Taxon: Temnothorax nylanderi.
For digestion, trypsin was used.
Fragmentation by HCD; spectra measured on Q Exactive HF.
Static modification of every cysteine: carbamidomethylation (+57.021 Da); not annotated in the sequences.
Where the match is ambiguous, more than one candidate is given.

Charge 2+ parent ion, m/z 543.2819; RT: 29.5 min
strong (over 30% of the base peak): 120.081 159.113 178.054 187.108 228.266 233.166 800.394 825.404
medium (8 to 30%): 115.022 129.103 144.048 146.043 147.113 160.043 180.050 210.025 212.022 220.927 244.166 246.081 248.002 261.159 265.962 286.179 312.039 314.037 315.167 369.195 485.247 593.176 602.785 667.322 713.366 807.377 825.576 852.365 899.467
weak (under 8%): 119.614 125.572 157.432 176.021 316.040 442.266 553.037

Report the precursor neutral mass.
1084.549 Da [(m/z − 1.00728) × 2].

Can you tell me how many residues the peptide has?
The peptide has 10 residues.

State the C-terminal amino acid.
Residue: lysine (K).

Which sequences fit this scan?
SVVSDISHNK - secure, 99%

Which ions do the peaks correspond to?
129.103 = y1-H2O; 147.113 = y1; 159.113 = a2; 187.108 = b2; 261.159 = y2; 286.179 = b3; 485.247 = y4; 713.366 = y6; 800.394 = y7; 825.404 = b8; 899.467 = y8

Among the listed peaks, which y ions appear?
y1, y2, y4, y6, y7 and y8.